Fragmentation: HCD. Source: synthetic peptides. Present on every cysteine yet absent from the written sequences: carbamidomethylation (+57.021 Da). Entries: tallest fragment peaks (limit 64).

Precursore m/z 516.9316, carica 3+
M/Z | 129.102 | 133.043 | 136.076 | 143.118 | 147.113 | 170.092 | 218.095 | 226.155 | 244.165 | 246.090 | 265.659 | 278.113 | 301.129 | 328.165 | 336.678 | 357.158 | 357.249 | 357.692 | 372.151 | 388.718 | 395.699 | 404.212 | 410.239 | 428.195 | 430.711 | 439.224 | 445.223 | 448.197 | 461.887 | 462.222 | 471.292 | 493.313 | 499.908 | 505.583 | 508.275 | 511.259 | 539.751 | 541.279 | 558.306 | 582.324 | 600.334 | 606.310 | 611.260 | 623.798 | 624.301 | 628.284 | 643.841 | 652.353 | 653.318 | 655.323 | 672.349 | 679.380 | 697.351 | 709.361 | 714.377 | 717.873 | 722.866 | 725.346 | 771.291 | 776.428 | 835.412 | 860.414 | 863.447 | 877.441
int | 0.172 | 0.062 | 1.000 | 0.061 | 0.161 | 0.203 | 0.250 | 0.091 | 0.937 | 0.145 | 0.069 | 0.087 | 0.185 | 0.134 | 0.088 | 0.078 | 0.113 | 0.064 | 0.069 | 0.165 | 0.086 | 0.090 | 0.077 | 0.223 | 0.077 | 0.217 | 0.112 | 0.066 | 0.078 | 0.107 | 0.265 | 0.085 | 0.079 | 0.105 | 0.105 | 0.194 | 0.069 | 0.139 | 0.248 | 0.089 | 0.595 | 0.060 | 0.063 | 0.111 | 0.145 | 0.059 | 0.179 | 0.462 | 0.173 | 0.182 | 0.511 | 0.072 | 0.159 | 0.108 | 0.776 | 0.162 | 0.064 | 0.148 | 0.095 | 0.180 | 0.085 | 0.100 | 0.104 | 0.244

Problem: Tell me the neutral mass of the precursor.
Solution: In daltons, 1547.773, from (m/z − 1.00728) × 3.

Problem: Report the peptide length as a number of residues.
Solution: It has 13 residues.

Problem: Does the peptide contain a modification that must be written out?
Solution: None to report.

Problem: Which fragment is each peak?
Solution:
m/z 136.076: Imm-Y
m/z 244.165: y2
m/z 714.377: y6
m/z 600.334: y5
m/z 672.349: b6
m/z 652.353: y11 2+
m/z 471.292: y4
m/z 218.095: a2
m/z 558.306: b5
m/z 877.441: y7
m/z 428.195: b4-NH3
m/z 439.224: y7 2+
m/z 511.259: precursor-NH3 3+
m/z 655.323: b6-NH3
m/z 643.841: y11-NH3 2+
m/z 653.318: b11 2+
m/z 129.102: y1-H2O
m/z 717.873: y12 2+
m/z 147.113: y1
m/z 697.351: y6-NH3
m/z 246.090: b2
m/z 541.279: b5-NH3
m/z 328.165: b6-NH3 2+
m/z 357.249: y3
m/z 445.223: b4
m/z 709.361: y12-NH3 2+
m/z 860.414: y7-NH3
m/z 226.155: y2-H2O
m/z 582.324: y5-H2O
m/z 336.678: b6 2+
m/z 278.113: internal NY
m/z 835.412: b7
m/z 357.158: b3-NH3
m/z 430.711: y7-NH3 2+
m/z 539.751: b9 2+
m/z 357.692: y6 2+

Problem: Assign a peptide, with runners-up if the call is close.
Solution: NMKALNYNENLPK
Reliability: confident, 99%
Probably co-isolated: YHFYCPGEAKFK [z=3] - b2 301.129, b3 448.197, y4 493.313, b4 611.260, y6 679.380, b5 771.291, y7 776.428